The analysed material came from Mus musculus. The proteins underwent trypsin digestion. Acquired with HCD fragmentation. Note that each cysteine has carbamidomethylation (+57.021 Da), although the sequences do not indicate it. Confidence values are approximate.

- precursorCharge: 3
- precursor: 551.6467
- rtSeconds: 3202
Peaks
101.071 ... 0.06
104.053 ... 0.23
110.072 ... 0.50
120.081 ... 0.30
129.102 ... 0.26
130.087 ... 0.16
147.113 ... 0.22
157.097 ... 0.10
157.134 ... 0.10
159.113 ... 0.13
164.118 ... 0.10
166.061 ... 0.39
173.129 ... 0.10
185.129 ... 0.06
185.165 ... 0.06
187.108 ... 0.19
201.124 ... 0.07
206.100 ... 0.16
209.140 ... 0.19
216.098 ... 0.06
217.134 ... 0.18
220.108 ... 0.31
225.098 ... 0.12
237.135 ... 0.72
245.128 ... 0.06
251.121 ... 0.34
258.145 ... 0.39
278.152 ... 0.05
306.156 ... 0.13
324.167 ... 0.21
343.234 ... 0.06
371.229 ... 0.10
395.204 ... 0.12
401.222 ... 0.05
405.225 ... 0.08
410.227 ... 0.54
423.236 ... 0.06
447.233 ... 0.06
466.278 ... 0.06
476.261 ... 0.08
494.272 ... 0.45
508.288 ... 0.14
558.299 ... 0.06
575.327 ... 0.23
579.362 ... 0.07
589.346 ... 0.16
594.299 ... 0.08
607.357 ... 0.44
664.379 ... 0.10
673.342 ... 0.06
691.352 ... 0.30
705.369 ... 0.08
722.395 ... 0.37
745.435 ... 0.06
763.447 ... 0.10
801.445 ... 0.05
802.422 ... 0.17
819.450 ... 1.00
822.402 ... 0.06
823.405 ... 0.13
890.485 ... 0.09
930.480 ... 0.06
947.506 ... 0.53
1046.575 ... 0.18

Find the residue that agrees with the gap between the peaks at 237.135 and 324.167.
The peaks are 87.032 apart, matching serine (S) with residue mass 87.032.

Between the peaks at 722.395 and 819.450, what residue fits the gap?
The step is 97.055; proline (P) has residue mass 97.053 and matches it.

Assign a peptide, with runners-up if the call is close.
VHSVAIVGAPFSRGQK
Reliability: near certain

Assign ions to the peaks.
{"immonium Q": 101.071, "immonium H": 110.072, "immonium F": 120.081, "y1-H2O": 129.102, "y1-NH3": 130.087, "y1": 147.113, "internal VG": 157.097, "internal AI-CO": 157.134, "internal SV-CO": 159.113, "internal AI": 185.129, "internal SV": 187.108, "a2": 209.140, "internal PF-CO": 217.134, "internal HS": 225.098, "b2": 237.135, "internal PF": 245.128, "y2-NH3": 258.145, "b3-H2O": 306.156, "b3": 324.167, "internal SVAI": 371.229, "internal HSVA": 395.204, "y7-H2O(2+)": 401.222, "b4-H2O": 405.225, "y7(2+)": 410.227, "b4": 423.236, "a5": 466.278, "b5-H2O": 476.261, "b5": 494.272, "y5-NH3": 558.299, "y5": 575.327, "a6": 579.362, "b6-H2O": 589.346, "b6": 607.357, "internal PFSRGQ": 673.342, "y6-NH3": 705.369, "y6": 722.395, "b8-H2O": 745.435, "b8": 763.447, "y7-H2O": 801.445, "y7-NH3": 802.422, "y7": 819.450, "y8": 890.485, "y9-NH3": 930.480, "y9": 947.506, "y10": 1046.575}